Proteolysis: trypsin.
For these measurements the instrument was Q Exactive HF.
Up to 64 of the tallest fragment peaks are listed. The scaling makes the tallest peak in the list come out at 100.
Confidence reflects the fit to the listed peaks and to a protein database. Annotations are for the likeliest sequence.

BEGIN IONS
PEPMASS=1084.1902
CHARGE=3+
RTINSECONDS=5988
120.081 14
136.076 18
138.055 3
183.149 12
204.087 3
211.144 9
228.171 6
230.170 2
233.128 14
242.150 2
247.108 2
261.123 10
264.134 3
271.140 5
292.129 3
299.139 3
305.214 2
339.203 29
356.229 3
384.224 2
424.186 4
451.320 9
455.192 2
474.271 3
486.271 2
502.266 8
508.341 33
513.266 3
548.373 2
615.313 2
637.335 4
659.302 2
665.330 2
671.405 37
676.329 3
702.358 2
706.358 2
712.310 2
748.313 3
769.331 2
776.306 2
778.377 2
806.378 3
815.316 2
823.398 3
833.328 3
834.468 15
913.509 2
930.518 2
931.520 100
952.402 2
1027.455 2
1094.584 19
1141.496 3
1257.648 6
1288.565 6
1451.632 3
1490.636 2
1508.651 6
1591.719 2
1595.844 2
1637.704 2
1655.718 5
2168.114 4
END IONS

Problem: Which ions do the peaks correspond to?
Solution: y1 at 451.320 | y2 at 508.341 | y3 at 671.405 | y4 at 834.468 | y5 at 931.520 | y6 at 1094.584 | y7 at 1257.648 | y10 at 1595.844 | b3 at 271.140 | b4 at 384.224 | b5 at 513.266 | b6 at 676.329 | b7 at 823.398 | b9 at 1027.455 | b11 at 1141.496 | b12 at 1288.565 | b13 at 1451.632 | b14 at 1508.651 | b15 at 1655.718 | b6-NH3 at 659.302 | b7-NH3 at 806.378 | b14-H2O at 1490.636 | b15-CH4SO at 1591.719 | b15-H2O at 1637.704 | a4 at 356.229 | PL-CO internal at 183.149 | PL internal at 211.144 | YP-CO internal at 233.128 | LQ internal at 242.150 | YP internal at 261.123 | QY-CO internal at 264.134 | QY internal at 292.129 | PLQ internal at 339.203 | YYP internal at 424.186 | QYY internal at 455.192 | FPLQ internal at 486.271 | PLQY internal at 502.266 | PLQYY internal at 665.330 | immonium F at 120.081 | immonium Y at 136.076 | intact tag at 305.214

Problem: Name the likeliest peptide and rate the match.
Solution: VGNIEYFGM(ox)GGFYGFPLQYYPYYGK(tmtpro) (99%)

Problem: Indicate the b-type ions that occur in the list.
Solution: b3, b4, b5, b6, b7, b9, b11, b12, b13, b14 and b15.

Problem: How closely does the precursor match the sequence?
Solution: Compared with the calculated m/z (1084.1900), the error amounts to +0.2 ppm.